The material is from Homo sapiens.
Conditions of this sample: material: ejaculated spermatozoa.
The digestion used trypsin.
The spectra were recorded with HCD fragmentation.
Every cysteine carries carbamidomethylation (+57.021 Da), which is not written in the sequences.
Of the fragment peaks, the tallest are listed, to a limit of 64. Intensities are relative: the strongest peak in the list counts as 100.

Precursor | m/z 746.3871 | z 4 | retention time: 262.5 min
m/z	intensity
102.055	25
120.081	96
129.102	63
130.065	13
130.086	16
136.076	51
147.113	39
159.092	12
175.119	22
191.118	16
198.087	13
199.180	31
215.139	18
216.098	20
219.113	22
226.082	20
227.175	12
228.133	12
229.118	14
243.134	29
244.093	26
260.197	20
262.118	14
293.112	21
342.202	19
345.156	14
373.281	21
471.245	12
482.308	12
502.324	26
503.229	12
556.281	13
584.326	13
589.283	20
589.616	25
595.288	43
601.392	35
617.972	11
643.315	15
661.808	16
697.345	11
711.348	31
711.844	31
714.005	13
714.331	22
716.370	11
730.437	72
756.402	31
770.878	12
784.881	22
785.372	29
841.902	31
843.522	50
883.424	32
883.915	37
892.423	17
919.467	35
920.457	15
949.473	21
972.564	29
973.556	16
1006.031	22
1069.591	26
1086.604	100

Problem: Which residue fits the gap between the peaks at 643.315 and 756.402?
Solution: Between the peaks lies a gap of 113.087, matching leucine or isoleucine (L/I), for which the residue mass is 113.084.

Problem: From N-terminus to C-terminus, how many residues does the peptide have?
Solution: 25 residues.

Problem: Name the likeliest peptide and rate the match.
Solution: KNQNASLYKDCVFNTLNELEVELLK (firm)

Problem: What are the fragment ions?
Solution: y1+ = 147.113, y2+ = 260.197, y3+ = 373.281, y4+ = 502.324, y5+ = 601.392, y6+ = 730.437, y7+ = 843.522, y8+ = 972.564, y9+ = 1086.604, b5+ = 556.281, b6+ = 643.315, b7+ = 756.402, b8+ = 919.467, b11++ = 661.808, b12++ = 711.348, b13++ = 784.881, b14++ = 841.902, b15++ = 892.423, b15+++ = 595.288, b18+++ = 714.005, y1-H2O+ = 129.102, y1-NH3+ = 130.086, y9-NH3+ = 1069.591, b15-H2O++ = 883.424, b15-NH3++ = 883.915, internal-NT-H2O = 198.087, internal-LL-CO = 199.180, internal-TL = 215.139, internal-NT = 216.098, internal-NE-H2O = 226.082, internal-LL = 227.175, internal-LN = 228.133, internal-EV = 229.118, internal-EL = 243.134, internal-NE = 244.093, internal-FN = 262.118, internal-LEV = 342.202, internal-ELEV = 471.245, internal-KDCV = 503.229, imm. E = 102.055, imm. F = 120.081, imm. Y = 136.076, b12++ isotope = 711.844

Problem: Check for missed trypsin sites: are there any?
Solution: The enzyme failed to cut after K1 and K9, giving a count of 2.

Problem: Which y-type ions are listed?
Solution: y1, y2, y3, y4, y5, y6, y7, y8 and y9.

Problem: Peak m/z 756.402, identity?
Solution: m/z 756.402 = b7+; the first 7 residues (KNQNASL), charge 1+.